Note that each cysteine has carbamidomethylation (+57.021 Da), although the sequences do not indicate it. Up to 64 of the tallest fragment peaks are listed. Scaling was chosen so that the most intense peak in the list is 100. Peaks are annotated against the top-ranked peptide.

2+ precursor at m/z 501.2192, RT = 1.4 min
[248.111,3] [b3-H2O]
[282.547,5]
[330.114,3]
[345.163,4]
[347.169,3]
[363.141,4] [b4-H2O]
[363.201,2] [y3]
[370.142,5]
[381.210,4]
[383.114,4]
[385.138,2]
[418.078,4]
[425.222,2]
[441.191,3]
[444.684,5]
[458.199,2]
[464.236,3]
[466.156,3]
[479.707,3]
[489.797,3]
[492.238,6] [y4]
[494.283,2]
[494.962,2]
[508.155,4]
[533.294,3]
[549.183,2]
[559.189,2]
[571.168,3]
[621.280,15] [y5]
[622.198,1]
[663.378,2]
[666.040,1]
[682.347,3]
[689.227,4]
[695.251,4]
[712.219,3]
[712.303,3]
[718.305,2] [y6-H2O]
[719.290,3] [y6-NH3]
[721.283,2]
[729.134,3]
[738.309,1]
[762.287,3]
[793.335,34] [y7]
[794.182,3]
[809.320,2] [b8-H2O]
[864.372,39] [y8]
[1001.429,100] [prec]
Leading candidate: HAGDEETSR (secure, 99%)
Modified residues: none
Formula: C38H60N14O18
Error: +2.8 ppm
Intensity explained: 66%
From protein: Nucleotidyltransferase-like domain-containing protein (CCNA_00992, A0A0H3C579)
Residues: 212-220
Taxon: Caulobacter vibrioides

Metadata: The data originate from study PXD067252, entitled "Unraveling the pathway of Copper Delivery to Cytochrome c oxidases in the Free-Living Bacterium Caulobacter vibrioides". Material from Caulobacter vibrioides NA1000 was analysed. Conditions of this sample: strain: NA1000; material: whole cells. Proteins were cut into peptides with trypsin. Run on timsTOF Pro.